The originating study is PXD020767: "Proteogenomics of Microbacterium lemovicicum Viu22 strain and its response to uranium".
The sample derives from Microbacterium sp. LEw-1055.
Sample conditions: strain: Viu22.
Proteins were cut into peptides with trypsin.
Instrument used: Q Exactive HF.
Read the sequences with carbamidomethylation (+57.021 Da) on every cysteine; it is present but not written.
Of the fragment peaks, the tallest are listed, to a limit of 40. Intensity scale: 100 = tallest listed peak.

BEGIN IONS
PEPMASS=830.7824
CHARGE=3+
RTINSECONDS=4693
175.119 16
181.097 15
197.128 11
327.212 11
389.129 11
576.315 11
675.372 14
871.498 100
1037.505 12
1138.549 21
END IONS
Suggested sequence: AVRPQPTGDDTPTAVLPVVTAATGR
Certainty: 90%
Mods: none | Elemental formula: C107H180N32O36 | Calculated monoisotopic mass: 2489.3238 Da | Backbone bonds with an ion: 7 of 24 | Measured neutral mass: 2489.325 Da
Fragment matches: 175.12 is y1, 197.13 is int(PV), 327.21 is b3, 389.13 is int(TGDD), 576.32 is y6, 675.37 is y7, 871.50 is y9, 1037.51 is b10, 1138.55 is b11